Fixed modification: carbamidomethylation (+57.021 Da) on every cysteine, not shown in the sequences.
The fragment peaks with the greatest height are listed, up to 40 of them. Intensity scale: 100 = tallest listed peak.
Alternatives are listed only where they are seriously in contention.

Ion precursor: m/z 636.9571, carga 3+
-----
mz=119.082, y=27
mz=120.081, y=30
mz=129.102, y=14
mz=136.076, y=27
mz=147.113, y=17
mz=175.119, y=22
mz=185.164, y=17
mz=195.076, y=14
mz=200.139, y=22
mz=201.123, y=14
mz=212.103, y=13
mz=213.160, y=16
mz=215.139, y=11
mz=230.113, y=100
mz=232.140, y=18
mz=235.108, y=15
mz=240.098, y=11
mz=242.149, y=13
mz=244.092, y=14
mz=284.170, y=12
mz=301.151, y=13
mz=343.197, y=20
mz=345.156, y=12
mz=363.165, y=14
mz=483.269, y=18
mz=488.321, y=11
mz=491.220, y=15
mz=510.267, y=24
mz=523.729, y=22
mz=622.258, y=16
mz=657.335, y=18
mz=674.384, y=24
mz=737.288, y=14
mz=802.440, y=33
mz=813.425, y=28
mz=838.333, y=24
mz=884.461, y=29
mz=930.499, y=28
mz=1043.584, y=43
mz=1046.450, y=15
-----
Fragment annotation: 175.119 [y1], 230.113 [a2], 232.140 [y2], 240.098 [b2-H2O], 343.197 [a3], 491.220 [y5], 622.258 [y6], 737.288 [y7], 838.333 [y8]
Candidates:
* EQLNAESVTVTDMSGDGR - 90%
Calculated mass: 1907.8531 Da; Share of listed intensity explained: 28%; Species: Arabidopsis thaliana
Probable co-eluting peptide: ADGFAGVFPEHK/2 at m/z 637.81, with 147.113 [y1], 244.092 [b3], 284.170 [y2], 510.267 [y4], 657.335 [y5], 813.425 [y7], 884.461 [y8]

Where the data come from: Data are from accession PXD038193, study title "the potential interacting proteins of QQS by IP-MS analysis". Source organism: Arabidopsis thaliana. Conditions of this sample: material: anthers; time: flower stage 12-15; genotype: wild type; extract: anti-FLAG immunoprecipitation. The proteins had been digested by trypsin. Instrument = LTQ; fragmentation = HCD.